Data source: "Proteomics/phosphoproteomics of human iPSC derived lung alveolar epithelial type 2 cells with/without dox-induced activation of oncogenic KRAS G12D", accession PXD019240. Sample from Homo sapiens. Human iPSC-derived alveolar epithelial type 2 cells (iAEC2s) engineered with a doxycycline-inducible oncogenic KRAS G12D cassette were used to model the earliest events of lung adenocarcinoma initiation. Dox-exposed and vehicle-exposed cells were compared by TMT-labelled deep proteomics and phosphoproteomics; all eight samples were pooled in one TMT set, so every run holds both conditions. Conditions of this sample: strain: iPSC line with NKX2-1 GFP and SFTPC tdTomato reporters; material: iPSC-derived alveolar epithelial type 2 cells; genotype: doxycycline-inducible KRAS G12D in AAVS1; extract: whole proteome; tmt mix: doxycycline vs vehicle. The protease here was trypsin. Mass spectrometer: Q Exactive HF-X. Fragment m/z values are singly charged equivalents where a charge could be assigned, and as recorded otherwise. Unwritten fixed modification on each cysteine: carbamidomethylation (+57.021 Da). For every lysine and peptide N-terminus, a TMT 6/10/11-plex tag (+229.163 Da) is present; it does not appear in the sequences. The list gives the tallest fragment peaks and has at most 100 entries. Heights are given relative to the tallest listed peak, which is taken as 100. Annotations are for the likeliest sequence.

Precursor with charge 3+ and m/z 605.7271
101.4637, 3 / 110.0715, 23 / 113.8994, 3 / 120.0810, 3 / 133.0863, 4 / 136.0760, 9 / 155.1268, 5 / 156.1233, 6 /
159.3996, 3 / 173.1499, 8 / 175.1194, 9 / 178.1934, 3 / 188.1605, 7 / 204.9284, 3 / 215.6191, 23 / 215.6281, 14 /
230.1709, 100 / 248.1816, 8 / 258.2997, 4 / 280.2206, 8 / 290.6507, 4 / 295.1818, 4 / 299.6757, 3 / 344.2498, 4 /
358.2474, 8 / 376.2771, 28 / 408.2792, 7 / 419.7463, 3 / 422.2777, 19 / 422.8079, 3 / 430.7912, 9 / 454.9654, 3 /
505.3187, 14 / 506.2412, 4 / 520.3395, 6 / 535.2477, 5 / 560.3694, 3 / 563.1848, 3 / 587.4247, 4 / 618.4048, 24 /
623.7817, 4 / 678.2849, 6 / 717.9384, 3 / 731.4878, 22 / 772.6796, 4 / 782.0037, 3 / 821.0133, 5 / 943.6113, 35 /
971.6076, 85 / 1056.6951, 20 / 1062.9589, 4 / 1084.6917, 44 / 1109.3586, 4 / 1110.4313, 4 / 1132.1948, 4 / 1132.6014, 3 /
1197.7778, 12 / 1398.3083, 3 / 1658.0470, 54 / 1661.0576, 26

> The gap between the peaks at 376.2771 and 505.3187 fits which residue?
Peak-to-peak difference 129.0416; matches glutamate (E), residue mass 129.0426.

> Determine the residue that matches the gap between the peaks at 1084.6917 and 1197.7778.
Gap: 113.0861 | Match: leucine or isoleucine (L/I) | Residue mass: 113.0841

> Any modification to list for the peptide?
No, none.

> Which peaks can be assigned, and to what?
376.2771,y1 +K
505.3187,y2 +E
618.4048,y3 +L
731.4878,y4 +L
587.4247,b1 +K
358.2474,b2²⁺ +Q
422.2777,b3²⁺ +Q
971.6076,b4 +Q
1084.6917,b5 +I
1197.7778,b6 +L
943.6113,a4
1056.6951,a5
230.1709,tag ion

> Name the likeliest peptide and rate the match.
KQQQILLEK
Match probability: 0.99

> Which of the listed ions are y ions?
y1, y2, y3 and y4.

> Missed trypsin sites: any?
Missed after K1; count 1.